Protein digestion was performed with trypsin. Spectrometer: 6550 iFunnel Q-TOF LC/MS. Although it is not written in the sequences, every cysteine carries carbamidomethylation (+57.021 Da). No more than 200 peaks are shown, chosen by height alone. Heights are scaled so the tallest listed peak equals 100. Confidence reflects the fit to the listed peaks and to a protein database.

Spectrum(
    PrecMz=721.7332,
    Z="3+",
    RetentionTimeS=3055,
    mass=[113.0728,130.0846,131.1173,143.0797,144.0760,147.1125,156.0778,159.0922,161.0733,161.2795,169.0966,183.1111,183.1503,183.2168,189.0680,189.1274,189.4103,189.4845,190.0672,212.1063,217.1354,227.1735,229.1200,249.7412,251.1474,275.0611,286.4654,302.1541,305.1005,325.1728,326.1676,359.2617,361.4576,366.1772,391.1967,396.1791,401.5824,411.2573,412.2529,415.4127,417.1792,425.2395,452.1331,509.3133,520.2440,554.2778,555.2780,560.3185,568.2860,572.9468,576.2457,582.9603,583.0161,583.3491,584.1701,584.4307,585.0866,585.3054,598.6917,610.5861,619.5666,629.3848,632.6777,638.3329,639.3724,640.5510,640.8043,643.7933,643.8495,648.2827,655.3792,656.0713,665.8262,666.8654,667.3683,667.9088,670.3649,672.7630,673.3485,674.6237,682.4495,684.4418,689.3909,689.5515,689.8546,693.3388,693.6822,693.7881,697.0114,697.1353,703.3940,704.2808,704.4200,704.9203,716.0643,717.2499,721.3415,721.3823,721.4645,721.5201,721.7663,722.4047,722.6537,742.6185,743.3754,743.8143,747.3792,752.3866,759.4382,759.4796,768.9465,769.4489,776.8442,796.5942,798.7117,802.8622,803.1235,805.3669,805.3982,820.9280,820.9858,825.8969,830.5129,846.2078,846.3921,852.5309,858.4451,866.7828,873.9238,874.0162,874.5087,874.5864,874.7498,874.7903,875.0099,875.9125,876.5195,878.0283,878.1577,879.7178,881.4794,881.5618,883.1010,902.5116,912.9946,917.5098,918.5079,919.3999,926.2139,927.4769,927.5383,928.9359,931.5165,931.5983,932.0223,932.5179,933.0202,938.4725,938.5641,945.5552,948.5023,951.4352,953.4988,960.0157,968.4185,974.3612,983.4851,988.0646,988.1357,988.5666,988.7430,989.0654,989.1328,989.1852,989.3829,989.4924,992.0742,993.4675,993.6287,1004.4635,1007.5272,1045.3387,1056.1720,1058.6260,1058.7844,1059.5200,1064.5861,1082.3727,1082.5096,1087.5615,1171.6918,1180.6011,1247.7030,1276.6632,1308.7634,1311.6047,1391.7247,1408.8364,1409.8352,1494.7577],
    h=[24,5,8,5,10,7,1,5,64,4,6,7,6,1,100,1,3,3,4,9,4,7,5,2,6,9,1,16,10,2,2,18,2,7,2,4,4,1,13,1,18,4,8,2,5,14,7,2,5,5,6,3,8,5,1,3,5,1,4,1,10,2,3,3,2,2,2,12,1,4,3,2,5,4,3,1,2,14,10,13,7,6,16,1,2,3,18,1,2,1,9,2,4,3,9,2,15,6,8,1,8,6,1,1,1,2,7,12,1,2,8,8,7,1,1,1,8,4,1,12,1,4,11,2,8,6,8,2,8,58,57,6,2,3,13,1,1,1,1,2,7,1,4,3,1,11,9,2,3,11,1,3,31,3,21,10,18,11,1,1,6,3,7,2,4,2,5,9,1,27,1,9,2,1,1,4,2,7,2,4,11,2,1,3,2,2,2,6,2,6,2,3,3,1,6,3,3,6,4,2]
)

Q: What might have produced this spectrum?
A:
1. GMLDPLEVHLLDFPNIVIK (secure)

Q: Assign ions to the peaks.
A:
189.0680  b2
161.0733  a2
874.0162  y15++
931.5165  y16++
932.0223  y16++ isotope
417.1792  b4
933.0202  y16++ 3rd isotope
359.2617  y3
302.1541  b3
830.5129  y7
932.5179  y16++ 2nd isotope
716.0643  precursor-NH3+++
988.0646  y17++
768.9465  y13++
769.4489  y13++ isotope
366.1772  internal EVH
147.1125  y1
1308.7634  y11
1087.5615  b10-H2O
130.0846  y1-NH3
704.4200  y12++
1058.6260  y9
704.9203  y12++ isotope
1171.6918  y10
326.1676  internal LDP
945.5552  y8
927.5383  y8-H2O

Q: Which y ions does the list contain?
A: y1, y3, y7, y8, y9, y10, y11, y12, y13, y15, y16 and y17.

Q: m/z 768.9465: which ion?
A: m/z 768.9465 represents y13++, namely the last 13 residues (EVHLLDFPNIVIK), charge 2+.